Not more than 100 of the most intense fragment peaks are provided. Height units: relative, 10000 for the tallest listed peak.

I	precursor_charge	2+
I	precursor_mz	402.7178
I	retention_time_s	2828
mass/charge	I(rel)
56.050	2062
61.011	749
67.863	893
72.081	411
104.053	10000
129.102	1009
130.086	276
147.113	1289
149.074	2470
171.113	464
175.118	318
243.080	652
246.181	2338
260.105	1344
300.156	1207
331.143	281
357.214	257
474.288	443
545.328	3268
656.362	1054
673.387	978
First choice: MQAVEVK, probability 0.99
Formula: C34H61N9O11S; Error: -0.1 ppm; Bond coverage: 5 of 6; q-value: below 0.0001; Taxon: Pseudomonas putida; Measured neutral mass: 803.421 Da
Interpreted peaks: {"Imm-M": 104.053, "y5": 545.328, "y2": 246.181, "b2": 260.105, "y1": 147.113, "internal AVE": 300.156, "y6-NH3": 656.362, "y1-H2O": 129.102, "y6": 673.387, "b2-NH3": 243.080, "internal AV": 171.113, "y4": 474.288, "Imm-V": 72.081, "b3": 331.143, "y1-NH3": 130.086, "y3-H2O": 357.214}

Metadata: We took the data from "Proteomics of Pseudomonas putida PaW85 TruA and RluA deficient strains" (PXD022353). Species: Pseudomonas putida KT2440. Experimental condition: strain: PaW85 (KT2440 isogenic); material: whole cells; genotype: wild type; medium: M9 glucose + casamino acids; time: mid-log phase. Digest: trypsin. Instrument | LTQ Orbitrap XL.